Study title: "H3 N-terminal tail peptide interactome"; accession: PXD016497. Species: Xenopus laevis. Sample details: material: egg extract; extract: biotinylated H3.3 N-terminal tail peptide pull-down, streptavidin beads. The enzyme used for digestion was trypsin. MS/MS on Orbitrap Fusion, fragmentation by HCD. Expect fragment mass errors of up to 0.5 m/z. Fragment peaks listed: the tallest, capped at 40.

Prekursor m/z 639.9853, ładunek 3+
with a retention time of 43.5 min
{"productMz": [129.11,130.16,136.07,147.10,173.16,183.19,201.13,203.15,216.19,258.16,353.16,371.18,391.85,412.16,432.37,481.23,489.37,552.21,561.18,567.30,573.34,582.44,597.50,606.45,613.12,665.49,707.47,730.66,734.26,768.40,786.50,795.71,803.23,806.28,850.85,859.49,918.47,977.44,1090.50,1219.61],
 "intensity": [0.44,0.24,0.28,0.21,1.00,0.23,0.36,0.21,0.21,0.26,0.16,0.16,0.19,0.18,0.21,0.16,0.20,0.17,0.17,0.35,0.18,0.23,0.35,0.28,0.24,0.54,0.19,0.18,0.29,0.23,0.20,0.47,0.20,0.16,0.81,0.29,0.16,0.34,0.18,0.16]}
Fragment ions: 173.16 [a2]; 183.19 [b2-18]; 201.13 [b2]; 489.37 [y8(2+)]; 573.34 [y14(3+)]; 665.49 [y11-18(2+)]; 730.66 [y12(2+)]; 734.26 [y6]; 786.50 [y13-18(2+)]; 795.71 [y13(2+)]; 859.49 [y14(2+)]; 977.44 [y8]; 1090.50 [y9]; 1219.61 [y10]
Likeliest peptide: SIKEIQELDQDDESLR, 0.99
Modifications: none; Calculated mass: 1916.9327 Da; Error: +0.7 ppm; Bond coverage: 7 of 15; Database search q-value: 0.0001; Order not shown by the fragments: S1-I2, I5-Q6, D9-Q10, D11-R16